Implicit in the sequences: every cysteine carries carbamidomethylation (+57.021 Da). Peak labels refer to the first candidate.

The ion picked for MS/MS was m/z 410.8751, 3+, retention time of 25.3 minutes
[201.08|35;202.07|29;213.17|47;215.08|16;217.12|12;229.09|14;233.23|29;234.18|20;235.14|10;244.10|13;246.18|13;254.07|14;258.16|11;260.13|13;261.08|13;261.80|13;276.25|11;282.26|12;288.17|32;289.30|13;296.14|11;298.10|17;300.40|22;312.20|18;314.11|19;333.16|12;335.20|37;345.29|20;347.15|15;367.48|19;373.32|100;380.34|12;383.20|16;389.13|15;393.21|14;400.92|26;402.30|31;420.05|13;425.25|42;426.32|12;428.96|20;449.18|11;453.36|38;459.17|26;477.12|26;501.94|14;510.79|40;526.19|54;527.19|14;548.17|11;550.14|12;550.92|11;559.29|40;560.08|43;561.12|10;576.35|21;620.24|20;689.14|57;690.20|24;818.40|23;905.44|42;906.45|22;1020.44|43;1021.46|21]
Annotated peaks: 213.17: y3++ | 288.17: y2 | 298.10: a3 | 345.29: y5++ | 373.32: y9+++ | 425.25: y3 | 426.32: y3 M+1 | 453.36: y7++ | 510.79: y8++ | 526.19: y4 | 527.19: y4 M+1 | 559.29: y9++ | 818.40: y6 | 905.44: y7 | 906.45: y7 M+1 | 1020.44: y8 | 1021.46: y8 M+1
Ranking:
1. IPDSEYTHIR: 0.99
Modified residues: none | Intensity explained: 41% | Species: Bacillus subtilis | Order not fixed by the main ion series: I9-R10

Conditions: Sampled organism(s): Bacillus subtilis subsp. subtilis NCIB 3610 = ATCC 6051 = DSM 10. Proteolysis: trypsin. The method of fragmentation was HCD. Expect fragment mass errors of up to 0.5 m/z.